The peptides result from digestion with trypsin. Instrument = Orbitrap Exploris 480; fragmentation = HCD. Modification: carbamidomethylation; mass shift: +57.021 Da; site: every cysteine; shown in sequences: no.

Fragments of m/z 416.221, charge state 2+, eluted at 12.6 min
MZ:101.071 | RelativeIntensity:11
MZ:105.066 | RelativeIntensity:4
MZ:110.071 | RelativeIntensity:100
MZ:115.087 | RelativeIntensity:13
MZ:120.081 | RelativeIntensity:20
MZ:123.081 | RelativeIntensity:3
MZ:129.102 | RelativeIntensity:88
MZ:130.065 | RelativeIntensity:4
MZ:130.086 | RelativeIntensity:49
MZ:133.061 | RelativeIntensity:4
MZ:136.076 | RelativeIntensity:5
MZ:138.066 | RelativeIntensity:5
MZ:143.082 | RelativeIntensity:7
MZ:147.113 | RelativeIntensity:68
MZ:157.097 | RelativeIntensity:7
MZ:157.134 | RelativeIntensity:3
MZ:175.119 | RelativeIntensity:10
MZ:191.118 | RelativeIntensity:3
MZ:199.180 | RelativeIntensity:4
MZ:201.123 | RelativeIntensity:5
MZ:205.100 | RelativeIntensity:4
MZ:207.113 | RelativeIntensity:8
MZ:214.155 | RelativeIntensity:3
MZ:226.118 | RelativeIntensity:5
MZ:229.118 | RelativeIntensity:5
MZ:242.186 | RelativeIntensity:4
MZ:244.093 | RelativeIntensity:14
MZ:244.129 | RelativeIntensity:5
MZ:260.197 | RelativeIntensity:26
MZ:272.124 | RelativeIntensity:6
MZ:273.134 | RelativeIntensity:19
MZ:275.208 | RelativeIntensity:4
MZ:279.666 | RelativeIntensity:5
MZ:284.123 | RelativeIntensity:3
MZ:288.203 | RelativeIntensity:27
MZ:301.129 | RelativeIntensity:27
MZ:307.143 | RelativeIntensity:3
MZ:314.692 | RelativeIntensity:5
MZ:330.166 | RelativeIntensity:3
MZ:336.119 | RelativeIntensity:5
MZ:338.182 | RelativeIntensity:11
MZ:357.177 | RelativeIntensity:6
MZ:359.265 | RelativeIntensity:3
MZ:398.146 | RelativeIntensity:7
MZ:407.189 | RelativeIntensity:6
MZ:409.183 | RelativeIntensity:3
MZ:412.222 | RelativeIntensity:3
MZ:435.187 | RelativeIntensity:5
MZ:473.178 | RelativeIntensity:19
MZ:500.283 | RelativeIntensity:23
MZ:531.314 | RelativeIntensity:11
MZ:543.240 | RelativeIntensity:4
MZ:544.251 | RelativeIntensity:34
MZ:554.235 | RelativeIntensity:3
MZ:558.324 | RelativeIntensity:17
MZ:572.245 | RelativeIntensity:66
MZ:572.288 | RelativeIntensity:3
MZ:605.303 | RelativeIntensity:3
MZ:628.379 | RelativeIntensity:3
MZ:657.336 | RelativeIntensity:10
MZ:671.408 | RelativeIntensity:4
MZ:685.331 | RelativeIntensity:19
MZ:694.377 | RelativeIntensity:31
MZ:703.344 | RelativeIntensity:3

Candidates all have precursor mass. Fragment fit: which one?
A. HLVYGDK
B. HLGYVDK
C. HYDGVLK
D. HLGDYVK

It's C: HYDGVLK. The matched b and y ions number 3 for A, 3 for B, 9 for C and 3 for D.

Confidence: near certain, 99%
Explained peaks: y1 (147.113); y2 (260.197); y3 (359.265); y5 (531.314); y6 (694.377); b2 (301.129); b4 (473.178); b5 (572.245); b6 (685.331); y1-H2O (129.102); y1-NH3 (130.086); y2-H2O (242.186); b3-H2O (398.146); b5-H2O (554.235); a2 (273.134); a5 (544.251); a6 (657.336); int(GV) (157.097); int(DGV) (272.124); int(YDG) (336.119); int(YDGV) (435.187); imm H (110.071); imm Y (136.076)